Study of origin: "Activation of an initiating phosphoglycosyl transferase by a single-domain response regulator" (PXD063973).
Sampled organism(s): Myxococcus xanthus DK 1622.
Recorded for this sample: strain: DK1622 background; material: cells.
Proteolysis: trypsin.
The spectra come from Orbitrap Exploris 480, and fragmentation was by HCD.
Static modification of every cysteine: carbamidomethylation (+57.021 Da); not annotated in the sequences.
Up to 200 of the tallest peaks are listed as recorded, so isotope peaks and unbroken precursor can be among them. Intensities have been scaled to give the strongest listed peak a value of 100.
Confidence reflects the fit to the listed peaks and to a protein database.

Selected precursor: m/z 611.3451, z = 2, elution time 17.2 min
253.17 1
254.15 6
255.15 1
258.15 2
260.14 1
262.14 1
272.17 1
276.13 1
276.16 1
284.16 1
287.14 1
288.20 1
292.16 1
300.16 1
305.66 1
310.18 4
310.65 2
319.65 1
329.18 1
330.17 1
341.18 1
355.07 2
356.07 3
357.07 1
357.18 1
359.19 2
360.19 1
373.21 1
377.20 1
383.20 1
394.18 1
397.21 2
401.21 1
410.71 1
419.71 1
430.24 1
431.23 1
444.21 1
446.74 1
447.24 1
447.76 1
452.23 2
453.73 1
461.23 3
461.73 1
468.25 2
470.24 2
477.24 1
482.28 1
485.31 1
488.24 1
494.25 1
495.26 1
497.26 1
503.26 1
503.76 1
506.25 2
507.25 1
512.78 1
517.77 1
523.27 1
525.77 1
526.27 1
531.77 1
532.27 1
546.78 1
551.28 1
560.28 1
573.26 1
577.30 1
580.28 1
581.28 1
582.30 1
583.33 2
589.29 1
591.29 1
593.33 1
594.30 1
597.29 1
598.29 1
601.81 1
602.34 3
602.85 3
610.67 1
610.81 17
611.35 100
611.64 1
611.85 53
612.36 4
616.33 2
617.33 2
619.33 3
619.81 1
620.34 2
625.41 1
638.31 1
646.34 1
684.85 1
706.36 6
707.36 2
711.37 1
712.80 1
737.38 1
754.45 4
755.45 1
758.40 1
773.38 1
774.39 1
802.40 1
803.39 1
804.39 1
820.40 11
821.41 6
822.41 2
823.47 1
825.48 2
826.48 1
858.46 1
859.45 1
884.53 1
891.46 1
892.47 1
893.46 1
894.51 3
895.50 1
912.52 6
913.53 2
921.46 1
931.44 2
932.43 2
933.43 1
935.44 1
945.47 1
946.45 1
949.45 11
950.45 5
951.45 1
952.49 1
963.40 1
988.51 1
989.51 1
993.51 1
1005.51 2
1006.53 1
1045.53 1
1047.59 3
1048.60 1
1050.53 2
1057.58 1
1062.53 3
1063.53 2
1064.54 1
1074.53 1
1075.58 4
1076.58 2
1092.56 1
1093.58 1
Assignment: IREIIEASYK
Chance of being right: 99%
Next best: none found
Chemical formula: C55H92N14O17; Theoretical neutral mass: 1220.6765 Da; Precursor mass error: -0.7 ppm; Matched intensity: 51%; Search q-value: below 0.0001; From protein: Small ribosomal subunit protein uS13 (rpsM, Q1D751); Position in protein: 56-65
Fragment assignments: 611.35 is precursor++, 611.85 is precursor++ M+1, 912.52 is b8, 310.18 is y2, 1075.58 is b9, 754.45 is b6, 602.34 is precursor-H2O++, 894.51 is b8-H2O, 1047.59 is a9, 825.48 is b7, 913.53 is b8 M+1, 1076.58 is b9 M+1, 397.21 is y3, 468.25 is y4, 625.41 is b5, 952.49 is y8, 823.47 is y7, 826.48 is b7 M+1, 1048.60 is a9 M+1, 884.53 is a8, 401.21 is int(IEAS), 755.45 is b6 M+1, 253.17 is b2-NH3, 292.16 is y2-H2O, 597.29 is y5, 1057.58 is b9-H2O, 447.76 is b8-H2O++